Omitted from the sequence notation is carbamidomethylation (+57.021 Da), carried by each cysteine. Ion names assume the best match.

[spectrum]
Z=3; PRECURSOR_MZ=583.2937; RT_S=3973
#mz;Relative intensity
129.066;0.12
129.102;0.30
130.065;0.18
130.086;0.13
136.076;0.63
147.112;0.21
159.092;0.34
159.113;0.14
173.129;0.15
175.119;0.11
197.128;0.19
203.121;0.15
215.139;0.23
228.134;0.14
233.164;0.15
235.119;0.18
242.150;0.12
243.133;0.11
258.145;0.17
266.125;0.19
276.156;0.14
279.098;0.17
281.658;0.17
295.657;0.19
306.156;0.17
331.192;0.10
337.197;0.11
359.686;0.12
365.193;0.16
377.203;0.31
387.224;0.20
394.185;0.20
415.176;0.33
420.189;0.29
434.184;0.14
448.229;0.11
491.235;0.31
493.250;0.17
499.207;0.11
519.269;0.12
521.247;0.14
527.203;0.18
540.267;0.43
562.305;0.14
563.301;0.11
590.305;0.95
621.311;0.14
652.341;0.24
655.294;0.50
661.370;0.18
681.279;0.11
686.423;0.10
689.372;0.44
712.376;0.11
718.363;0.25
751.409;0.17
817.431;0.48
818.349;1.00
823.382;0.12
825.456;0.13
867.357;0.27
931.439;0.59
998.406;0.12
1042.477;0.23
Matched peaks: y1 (147.112); y2 (276.156); y3 (377.203); y4 (540.267); y5 (655.294); y6 (818.349); y7 (931.439); b2 (197.128); b4 (448.229); b5 (519.269); b6 (590.305); b6++ (295.657); b7 (689.372); b8 (817.431); y1-H2O (129.102); y1-NH3 (130.086); y2-H2O (258.145); y8-NH3 (1042.477); y8-H2O++ (521.247); internal VQ (228.134); internal PH (235.119); internal QI (242.150); internal YD (279.098); internal HNAA (394.185); internal PHNAA (491.235); immonium Y (136.076)
ID: VPHNAAVQIYDYTEK [0.99]
Formula: C79H118N20O25
Calculated monoisotopic mass: 1746.8577 Da
Mass error: +0.9 ppm
Cleavages seen: 12 of 14
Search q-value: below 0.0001
Neutral mass: 1746.859 Da
Order taken from the database: V1-P2, H3-N4

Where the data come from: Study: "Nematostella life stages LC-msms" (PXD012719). The sample was prepared from Nematostella vectensis. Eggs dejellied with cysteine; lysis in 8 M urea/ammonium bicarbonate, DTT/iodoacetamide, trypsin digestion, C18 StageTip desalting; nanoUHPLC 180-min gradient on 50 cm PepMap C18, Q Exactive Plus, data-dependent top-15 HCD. Proteolysis: trypsin. Acquired with HCD fragmentation.